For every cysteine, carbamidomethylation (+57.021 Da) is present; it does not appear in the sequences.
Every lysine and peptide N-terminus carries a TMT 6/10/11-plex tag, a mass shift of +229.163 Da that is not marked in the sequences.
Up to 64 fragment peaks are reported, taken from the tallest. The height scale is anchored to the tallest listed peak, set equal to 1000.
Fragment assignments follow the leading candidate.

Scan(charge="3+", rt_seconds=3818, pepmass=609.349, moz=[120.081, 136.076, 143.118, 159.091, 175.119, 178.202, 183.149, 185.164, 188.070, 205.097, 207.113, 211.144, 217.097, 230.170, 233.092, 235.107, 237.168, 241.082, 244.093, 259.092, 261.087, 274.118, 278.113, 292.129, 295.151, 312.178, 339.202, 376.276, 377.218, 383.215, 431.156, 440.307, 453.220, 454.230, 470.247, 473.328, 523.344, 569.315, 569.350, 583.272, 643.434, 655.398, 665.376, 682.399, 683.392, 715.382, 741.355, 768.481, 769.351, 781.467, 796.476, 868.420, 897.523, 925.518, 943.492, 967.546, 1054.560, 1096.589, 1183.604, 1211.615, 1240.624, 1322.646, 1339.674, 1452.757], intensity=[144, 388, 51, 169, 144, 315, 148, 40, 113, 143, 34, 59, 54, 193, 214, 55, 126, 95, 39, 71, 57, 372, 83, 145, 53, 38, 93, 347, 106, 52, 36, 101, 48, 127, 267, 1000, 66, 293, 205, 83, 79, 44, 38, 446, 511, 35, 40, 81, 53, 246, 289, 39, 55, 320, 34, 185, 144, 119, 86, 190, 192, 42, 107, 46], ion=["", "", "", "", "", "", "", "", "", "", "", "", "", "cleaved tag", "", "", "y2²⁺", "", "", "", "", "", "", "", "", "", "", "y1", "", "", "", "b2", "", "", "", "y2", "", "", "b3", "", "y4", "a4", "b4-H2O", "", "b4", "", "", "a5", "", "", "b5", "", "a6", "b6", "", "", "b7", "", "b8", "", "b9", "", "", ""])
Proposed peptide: PLENLEEEGLPK 0.99
Mods: only the fixed ones; Formula: C76[13C]8H138N16[15N]2O26; Theoretical neutral mass: 1825.0239 Da; Share of listed intensity explained: 40%; Bonds covered: 10 of 11; Species: Mus musculus; Order not shown by the fragments: P1-L2

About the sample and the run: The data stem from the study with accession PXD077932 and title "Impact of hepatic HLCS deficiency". Organism(s): Mus musculus. Conditions of this sample: run type: fraction series; material: liver; genotype: Hlcs floxed; time: 24 h fasted; tmt mix: eGFP-injected control and iCre-injected Hlcs liver knockout; fraction: 16. Digest: trypsin. For these measurements the instrument was Orbitrap Fusion Lumos and fragmentation was done by HCD.